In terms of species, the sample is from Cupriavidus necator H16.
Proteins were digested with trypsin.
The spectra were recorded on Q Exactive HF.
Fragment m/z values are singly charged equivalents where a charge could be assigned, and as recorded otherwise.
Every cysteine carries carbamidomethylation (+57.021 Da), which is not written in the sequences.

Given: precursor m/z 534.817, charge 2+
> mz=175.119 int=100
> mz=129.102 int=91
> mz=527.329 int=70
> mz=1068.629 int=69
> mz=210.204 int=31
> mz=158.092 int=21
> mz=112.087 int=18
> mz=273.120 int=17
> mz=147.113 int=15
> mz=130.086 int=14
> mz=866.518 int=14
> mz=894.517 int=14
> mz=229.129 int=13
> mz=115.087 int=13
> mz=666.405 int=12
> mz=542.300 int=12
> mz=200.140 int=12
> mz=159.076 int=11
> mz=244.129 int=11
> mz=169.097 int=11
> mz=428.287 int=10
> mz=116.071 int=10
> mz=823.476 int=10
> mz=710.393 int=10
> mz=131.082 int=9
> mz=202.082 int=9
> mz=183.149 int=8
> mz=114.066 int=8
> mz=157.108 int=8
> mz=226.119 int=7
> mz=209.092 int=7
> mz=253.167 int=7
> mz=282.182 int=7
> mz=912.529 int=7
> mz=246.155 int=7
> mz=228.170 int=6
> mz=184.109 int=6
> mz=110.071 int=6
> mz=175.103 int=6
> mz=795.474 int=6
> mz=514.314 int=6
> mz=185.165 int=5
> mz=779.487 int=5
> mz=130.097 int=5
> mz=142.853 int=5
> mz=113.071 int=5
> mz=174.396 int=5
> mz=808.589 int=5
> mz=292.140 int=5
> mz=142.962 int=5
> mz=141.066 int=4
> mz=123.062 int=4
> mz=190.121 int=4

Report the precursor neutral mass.
First m/z − 1.00728, then × 2: 1067.619 Da.

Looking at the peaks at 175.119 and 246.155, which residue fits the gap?
The difference is 71.036, which corresponds to alanine (A), residue mass 71.037.

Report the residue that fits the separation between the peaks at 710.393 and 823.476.
The separation is 113.083, consistent with leucine or isoleucine (L/I) at residue mass 113.084.

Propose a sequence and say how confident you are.
ASNLRPALAR
Confidence: 99%

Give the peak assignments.
175.119 y1 | 527.329 y5 | 1068.629 parent | 158.092 y1-NH3 | 112.087 imm. R-NH3 | 273.120 b3 | 866.518 a9 | 894.517 b9 | 229.129 y2-NH3 | 666.405 y6-NH3 | 542.300 b5 | 159.076 b2 | 823.476 b8 | 710.393 b7 | 131.082 a2 | 157.108 y1-H2O | 282.182 internal-PAL | 246.155 y2 | 779.487 y7-NH3 | 141.066 b2-H2O

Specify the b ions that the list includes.
b2, b3, b5, b7, b8 and b9.

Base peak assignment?
You are looking at y1 at m/z 175.119, which corresponds to the last residue (R), charge 1+.